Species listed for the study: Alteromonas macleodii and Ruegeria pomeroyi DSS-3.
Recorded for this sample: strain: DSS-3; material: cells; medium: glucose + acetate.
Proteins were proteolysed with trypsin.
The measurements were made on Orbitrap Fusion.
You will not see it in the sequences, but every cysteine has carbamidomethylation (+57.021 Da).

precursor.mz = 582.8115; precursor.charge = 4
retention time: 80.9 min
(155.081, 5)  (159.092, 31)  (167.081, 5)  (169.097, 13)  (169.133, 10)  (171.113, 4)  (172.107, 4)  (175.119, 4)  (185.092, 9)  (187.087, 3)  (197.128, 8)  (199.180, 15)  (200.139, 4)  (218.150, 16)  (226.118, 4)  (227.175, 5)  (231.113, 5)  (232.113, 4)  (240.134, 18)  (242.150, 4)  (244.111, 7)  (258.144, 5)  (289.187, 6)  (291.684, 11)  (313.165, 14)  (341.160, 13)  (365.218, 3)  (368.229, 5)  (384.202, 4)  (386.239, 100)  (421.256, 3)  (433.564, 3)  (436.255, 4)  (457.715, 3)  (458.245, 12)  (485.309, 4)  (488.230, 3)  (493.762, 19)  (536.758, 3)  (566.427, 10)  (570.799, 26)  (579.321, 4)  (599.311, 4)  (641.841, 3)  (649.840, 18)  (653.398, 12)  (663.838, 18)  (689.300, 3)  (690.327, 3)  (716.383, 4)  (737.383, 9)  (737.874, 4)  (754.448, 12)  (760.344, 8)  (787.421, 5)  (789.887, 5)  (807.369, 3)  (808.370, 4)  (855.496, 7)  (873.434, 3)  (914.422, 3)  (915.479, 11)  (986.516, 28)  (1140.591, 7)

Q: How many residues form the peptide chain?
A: It has 23 residues.

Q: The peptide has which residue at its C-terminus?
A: Lysine, symbol K.

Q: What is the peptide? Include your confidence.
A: ILGHASHAQAPGWFTTAPVPAAK (secure, 99%)

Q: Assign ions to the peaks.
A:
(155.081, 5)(PG internal)  (159.092, 31)(immonium W)  (167.081, 5)(?)  (169.097, 13)(AP internal)  (169.133, 10)(PV-CO internal)  (171.113, 4)(LG internal)  (172.107, 4)(?)  (175.119, 4)(?)  (185.092, 9)(?)  (187.087, 3)(?)  (197.128, 8)(PV internal)  (199.180, 15)(a2)  (200.139, 4)(y2-H2O)  (218.150, 16)(y2)  (226.118, 4)(APG internal)  (227.175, 5)(b2)  (231.113, 5)(?)  (232.113, 4)(?)  (240.134, 18)(PAA internal)  (242.150, 4)(?)  (244.111, 7)(?)  (258.144, 5)(?)  (289.187, 6)(y3)  (291.684, 11)(y6++)  (313.165, 14)(?)  (341.160, 13)(PGW internal)  (365.218, 3)(APVP internal)  (368.229, 5)(y4-H2O)  (384.202, 4)(?)  (386.239, 100)(y4)  (421.256, 3)(b4)  (433.564, 3)(?)  (436.255, 4)(PVPAA internal)  (457.715, 3)(?)  (458.245, 12)(b9++)  (485.309, 4)(y5)  (488.230, 3)(PGWF internal)  (493.762, 19)(b10++)  (536.758, 3)(?)  (566.427, 10)(?)  (570.799, 26)(b12++)  (579.321, 4)(b6)  (599.311, 4)(?)  (641.841, 3)(?)  (649.840, 18)(?)  (653.398, 12)(y7)  (663.838, 18)(b13++)  (689.300, 3)(?)  (690.327, 3)(PGWFTT internal)  (716.383, 4)(b7)  (737.383, 9)(?)  (737.874, 4)(?)  (754.448, 12)(y8)  (760.344, 8)(?)  (787.421, 5)(b8)  (789.887, 5)(?)  (807.369, 3)(?)  (808.370, 4)(?)  (855.496, 7)(y9)  (873.434, 3)(?)  (914.422, 3)(?)  (915.479, 11)(b9)  (986.516, 28)(b10)  (1140.591, 7)(b12)

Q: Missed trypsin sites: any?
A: It has none.